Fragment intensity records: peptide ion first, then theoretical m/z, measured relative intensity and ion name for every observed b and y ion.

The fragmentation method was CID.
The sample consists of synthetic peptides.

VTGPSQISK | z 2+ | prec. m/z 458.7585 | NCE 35
pk 147.113 2 "y1"
pk 201.123 28 "b2"
pk 234.145 5 "y2"
pk 330.190 2 "y6++"
pk 347.229 2 "y3"
pk 358.701 19 "y7++"
pk 409.224 23 "y8++"
pk 442.230 1 "b5"
pk 562.320 2 "y5"
pk 570.288 1 "b6"
pk 659.372 11 "y6"
pk 683.372 3 "b7"
pk 716.394 100 "y7"
pk 770.404 3 "b8"
pk 817.441 9 "y8"

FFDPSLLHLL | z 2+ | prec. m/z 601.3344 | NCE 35
pk 245.186 2 "y2"
pk 295.144 31 "b2"
pk 382.245 9 "y3"
pk 396.753 5 "y7++"
pk 410.171 57 "b3"
pk 454.266 17 "y8++"
pk 479.245 3 "b8++"
pk 495.329 11 "y4"
pk 507.224 1 "b4"
pk 527.800 2 "y9++"
pk 535.787 15 "b9++"
pk 608.413 3 "y5"
pk 695.445 4 "y6"
pk 707.340 8 "b6"
pk 792.498 100 "y7"
pk 820.424 7 "b7"
pk 907.525 95 "y8"
pk 957.483 3 "b8"
pk 1054.593 3 "y9"

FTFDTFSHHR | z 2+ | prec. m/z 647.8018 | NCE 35
pk 249.123 13 "b2"
pk 312.178 28 "y2"
pk 342.172 1 "y5++"
pk 392.696 17 "y6++"
pk 396.192 2 "b3"
pk 449.237 25 "y3"
pk 450.210 12 "y7++"
pk 511.219 20 "b4"
pk 523.744 100 "y8++"
pk 536.269 50 "y4"
pk 574.268 45 "y9++"
pk 612.266 10 "b5"
pk 683.337 45 "y5"
pk 759.335 4 "b6"
pk 784.385 73 "y6"
pk 846.367 3 "b7"
pk 899.412 44 "y7"
pk 983.426 21 "b8"
pk 1046.480 45 "y8"
pk 1120.485 26 "b9"
pk 1147.528 3 "y9"

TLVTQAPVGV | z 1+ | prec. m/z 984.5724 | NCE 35
pk 371.229 22 "y4"
pk 442.266 26 "y5"
pk 543.314 3 "b5"
pk 570.325 9 "y6"
pk 614.351 100 "b6"
pk 671.372 22 "y7"
pk 711.404 4 "b7"
pk 770.441 14 "y8"
pk 810.472 40 "b8"
pk 867.493 96 "b9"

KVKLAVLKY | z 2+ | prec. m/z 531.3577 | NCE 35
pk 182.081 23 "y1"
pk 228.171 2 "b2"
pk 235.178 5 "b4++"
pk 310.176 17 "y2"
pk 356.266 48 "b3"
pk 376.773 2 "b7++"
pk 417.776 3 "y7++"
pk 423.260 13 "y3"
pk 440.821 100 "b8++"
pk 467.310 4 "y8++"
pk 469.350 2 "b4"
pk 522.329 45 "y4"
pk 540.387 1 "b5"
pk 593.366 3 "y5"
pk 639.455 9 "b6"
pk 706.450 21 "y6"
pk 752.539 45 "b7"
pk 834.545 9 "y7"
pk 880.634 7 "b8"
pk 933.613 7 "y8"

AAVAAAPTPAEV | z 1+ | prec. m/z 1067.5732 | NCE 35
pk 384.224 4 "b5"
pk 415.219 22 "y4"
pk 455.261 16 "b6"
pk 552.314 3 "b7"
pk 613.319 100 "y6"
pk 653.362 25 "b8"
pk 684.356 38 "y7"
pk 750.414 2 "b9"
pk 755.393 11 "y8"
pk 821.452 17 "b10"
pk 826.430 11 "y9"
pk 925.499 6 "y10"
pk 950.494 35 "b11"

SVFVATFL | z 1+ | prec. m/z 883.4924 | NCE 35
pk 433.245 10 "b4"
pk 451.255 2 "y4"
pk 504.282 15 "b5"
pk 550.324 10 "y5"
pk 605.329 35 "b6"
pk 697.392 10 "y6"
pk 752.398 100 "b7"

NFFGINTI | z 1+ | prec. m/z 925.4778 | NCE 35
pk 409.187 8 "b3"
pk 460.277 2 "y4"
pk 466.208 14 "b4"
pk 517.298 7 "y5"
pk 579.293 45 "b5"
pk 664.366 50 "y6"
pk 693.336 26 "b6"
pk 794.383 100 "b7"
pk 811.435 9 "y7"

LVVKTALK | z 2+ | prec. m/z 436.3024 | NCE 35
pk 147.113 5 "y1"
pk 213.160 27 "b2"
pk 260.197 4 "y2"
pk 312.228 3 "b3"
pk 330.226 19 "y6++"
pk 331.234 1 "y3"
pk 379.760 20 "y7++"
pk 560.377 19 "y5"
pk 612.408 3 "b6"
pk 659.445 100 "y6"
pk 725.492 13 "b7"
pk 758.513 5 "y7"